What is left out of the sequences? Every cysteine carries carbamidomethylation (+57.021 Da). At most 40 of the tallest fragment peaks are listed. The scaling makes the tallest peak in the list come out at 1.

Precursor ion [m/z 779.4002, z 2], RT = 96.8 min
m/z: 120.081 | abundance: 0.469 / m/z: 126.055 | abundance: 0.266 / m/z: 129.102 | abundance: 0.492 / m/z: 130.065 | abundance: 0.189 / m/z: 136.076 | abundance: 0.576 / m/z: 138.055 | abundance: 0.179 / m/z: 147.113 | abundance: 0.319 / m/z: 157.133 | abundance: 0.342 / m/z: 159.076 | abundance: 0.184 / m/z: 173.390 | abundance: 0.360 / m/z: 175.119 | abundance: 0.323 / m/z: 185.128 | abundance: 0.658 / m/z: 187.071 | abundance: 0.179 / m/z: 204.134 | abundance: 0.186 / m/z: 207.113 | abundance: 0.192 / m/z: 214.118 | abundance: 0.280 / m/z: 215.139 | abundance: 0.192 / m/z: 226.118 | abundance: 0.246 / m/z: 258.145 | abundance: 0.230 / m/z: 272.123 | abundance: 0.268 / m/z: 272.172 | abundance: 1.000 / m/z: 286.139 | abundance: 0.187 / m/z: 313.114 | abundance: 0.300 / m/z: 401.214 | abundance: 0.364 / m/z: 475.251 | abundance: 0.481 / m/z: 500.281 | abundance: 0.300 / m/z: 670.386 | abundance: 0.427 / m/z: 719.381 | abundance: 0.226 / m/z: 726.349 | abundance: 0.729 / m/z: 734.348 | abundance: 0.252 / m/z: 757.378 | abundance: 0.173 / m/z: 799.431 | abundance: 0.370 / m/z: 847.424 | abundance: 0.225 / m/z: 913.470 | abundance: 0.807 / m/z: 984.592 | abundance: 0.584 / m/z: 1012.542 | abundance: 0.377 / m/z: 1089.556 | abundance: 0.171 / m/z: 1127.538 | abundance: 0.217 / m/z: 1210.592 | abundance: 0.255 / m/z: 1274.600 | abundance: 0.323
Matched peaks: y1 +R 175.119; y2 +P 272.172; y3 +E 401.214; y4 +V 500.281; y6 +GL 670.386; y7 +E 799.431; y8 +N 913.470; y9 +V 1012.542; y11 +DM[Oxidation] 1274.600; b2 +IA 185.128; a2 157.133; internal-AVD 286.139
Interpretation: IAVDM[Oxidation]VNEGLVEPR
Estimated confidence: high
Mods: oxidation on M5; Formula: C66H112N18O23S; Monoisotopic mass: 1556.7868 Da; Backbone bonds with an ion: 10 of 13; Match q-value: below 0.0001; Observed mass: 1556.786 Da; Residues the ladder does not order: I1-A2, D4-M5, G9-L10

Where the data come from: Experimental condition: organism: human gut microbiota; material: fecal microbes (stool). The protease here was trypsin. MS/MS on Orbitrap Fusion, fragmentation by HCD.